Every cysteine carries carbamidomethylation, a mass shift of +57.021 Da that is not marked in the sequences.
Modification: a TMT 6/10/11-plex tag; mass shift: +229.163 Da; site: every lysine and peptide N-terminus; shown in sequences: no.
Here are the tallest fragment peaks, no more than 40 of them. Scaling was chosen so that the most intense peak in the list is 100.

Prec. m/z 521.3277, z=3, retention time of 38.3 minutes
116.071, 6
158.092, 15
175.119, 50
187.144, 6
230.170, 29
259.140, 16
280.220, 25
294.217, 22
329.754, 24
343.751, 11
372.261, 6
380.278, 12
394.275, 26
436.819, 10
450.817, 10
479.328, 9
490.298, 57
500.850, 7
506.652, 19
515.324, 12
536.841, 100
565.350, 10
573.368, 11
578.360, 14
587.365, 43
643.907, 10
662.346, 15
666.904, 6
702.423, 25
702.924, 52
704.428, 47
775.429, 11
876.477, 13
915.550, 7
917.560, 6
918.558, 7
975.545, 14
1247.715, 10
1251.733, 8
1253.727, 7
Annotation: 158.092 y1-NH3; 175.119 y1; 230.170 cleaved tag; 259.140 y2-NH3; 294.217 b1++; 343.751 b2++; 394.275 b3++; 450.817 b4++; 479.328 b5++; 490.298 y4; 515.324 p-H2O+++; 536.841 b6++; 578.360 b7-H2O++; 587.365 b7++; 643.907 b8++; 662.346 y6; 775.429 y7; 876.477 y8; 975.545 y9
Match: KVTLGDTLTR [99%]
Elemental formula: C63[13C]8H126N16[15N]2O20
Precursor mass error: +0.5 ppm
Intensity explained: 61%
Observed mass: 1560.961 Da
Residues whose order the peaks leave open: none

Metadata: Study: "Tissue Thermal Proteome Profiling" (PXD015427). Sample source (organism): Rattus norvegicus. Thermal proteome profiling is applied to tissues from animals dosed with the histone deacetylase inhibitor panobinostat, and to whole blood, to map proteome-wide thermal stability and organ-specific target and off-target engagement. Samples heated across a temperature range are multiplexed with TMT10 labels, so each run holds several temperature points. The proteins had been digested by trypsin. Instrument and fragmentation method: Q Exactive, HCD.